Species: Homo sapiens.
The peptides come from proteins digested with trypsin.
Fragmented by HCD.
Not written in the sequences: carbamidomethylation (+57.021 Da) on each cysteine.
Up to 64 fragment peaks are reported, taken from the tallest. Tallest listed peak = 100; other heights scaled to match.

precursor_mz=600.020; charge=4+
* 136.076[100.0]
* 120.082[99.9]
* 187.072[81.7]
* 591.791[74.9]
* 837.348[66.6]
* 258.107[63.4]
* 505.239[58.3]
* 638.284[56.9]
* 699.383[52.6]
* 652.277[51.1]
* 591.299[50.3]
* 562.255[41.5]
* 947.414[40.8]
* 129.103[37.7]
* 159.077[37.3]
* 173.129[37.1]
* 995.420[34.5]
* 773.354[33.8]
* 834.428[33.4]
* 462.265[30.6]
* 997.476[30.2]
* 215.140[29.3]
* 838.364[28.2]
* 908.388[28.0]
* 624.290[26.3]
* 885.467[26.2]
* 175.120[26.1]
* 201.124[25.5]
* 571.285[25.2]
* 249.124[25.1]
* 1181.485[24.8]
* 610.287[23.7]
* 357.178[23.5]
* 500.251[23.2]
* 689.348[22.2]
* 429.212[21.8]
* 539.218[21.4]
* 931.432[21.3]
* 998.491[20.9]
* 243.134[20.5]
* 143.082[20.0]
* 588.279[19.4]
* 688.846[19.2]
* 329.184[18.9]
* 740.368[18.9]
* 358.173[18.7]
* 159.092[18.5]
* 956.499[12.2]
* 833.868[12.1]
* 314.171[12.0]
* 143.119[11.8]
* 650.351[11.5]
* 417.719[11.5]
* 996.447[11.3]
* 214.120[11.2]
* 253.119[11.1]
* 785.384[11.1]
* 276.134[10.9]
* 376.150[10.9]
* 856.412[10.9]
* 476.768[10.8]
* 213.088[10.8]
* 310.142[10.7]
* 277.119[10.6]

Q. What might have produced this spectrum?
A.
* GEAVAASGAAAAAAFGESAGQM[+15.9949]SNER, probability 90%

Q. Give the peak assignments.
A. {"Imm-F": 120.08, "a2": 159.08, "y1": 175.12, "b2": 187.07, "int AAA": 214.12, "y4++": 253.12, "b3": 258.11, "int AFG": 276.13, "a4": 329.18, "b4": 357.18, "y4": 505.24, "y5": 652.28, "y7-CH4SO": 773.35, "b10": 785.38, "y17-NH3++": 833.87, "y7": 837.35, "b11": 856.41, "y8": 908.39, "y9": 995.42, "b13": 998.49, "y11": 1181.49}

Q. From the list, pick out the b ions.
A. b2, b3, b4, b10, b11 and b13.